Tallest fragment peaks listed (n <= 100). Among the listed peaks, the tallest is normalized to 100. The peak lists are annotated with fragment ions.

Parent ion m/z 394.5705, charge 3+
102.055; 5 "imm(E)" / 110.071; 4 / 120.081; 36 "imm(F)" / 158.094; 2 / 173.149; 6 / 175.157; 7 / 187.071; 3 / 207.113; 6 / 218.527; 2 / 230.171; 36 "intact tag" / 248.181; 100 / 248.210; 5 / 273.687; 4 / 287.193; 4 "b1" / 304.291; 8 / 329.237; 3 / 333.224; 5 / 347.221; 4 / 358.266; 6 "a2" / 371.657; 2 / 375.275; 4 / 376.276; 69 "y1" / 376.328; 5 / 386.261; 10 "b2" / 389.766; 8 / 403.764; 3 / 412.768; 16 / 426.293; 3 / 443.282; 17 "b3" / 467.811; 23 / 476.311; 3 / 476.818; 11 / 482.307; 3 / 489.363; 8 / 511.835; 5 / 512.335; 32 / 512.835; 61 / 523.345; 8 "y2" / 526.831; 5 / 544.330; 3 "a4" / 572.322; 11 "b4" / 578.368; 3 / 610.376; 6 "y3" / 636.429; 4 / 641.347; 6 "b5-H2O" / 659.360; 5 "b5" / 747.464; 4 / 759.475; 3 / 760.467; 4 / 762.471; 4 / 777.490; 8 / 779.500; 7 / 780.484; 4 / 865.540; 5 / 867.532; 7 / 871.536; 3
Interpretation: [+229.1629]-GVGESFK[+229.1629] (prob. 0.99)
Modifications: a TMT 6/10/11-plex tag on the N-terminus and a TMT 6/10/11-plex tag on K7; Monoisotopic mass: 1180.6858 Da; Precursor mass error: +3.3 ppm; Backbone bonds with an ion: 6 of 6; Protein match: Hypoxia up-regulated protein 1 (Hyou1, Q63617); Protein positions: 523-529

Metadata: Sample organism: Rattus norvegicus. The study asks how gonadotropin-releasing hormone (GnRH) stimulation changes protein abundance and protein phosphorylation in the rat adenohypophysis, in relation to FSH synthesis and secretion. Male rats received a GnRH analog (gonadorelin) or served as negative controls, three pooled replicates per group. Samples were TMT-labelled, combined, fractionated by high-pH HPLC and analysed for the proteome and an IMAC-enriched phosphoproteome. Conditions of this sample: material: adenohypophysis; multiplexed conditions: negative control and GnRH (gonadorelin) treated. The digest was prepared with trypsin. The mass spectrometer used was Q Exactive HF, with HCD as the fragmentation method.